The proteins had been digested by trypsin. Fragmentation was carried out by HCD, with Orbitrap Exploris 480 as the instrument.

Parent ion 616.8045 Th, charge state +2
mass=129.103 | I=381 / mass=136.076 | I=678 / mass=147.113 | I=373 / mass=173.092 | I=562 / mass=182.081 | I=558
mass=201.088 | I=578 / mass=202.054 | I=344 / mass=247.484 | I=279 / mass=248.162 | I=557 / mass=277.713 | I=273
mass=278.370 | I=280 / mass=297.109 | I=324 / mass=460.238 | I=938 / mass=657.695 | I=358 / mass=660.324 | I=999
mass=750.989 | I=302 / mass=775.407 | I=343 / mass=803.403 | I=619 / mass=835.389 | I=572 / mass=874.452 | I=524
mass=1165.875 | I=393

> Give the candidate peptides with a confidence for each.
AEGTTIAEPDTK 0.99

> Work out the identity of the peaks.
{"y6": 660.32, "y4": 460.24, "b2": 201.09, "a2": 173.09, "y2": 248.16, "y8": 874.45, "y1-H2O": 129.10, "y1": 147.11}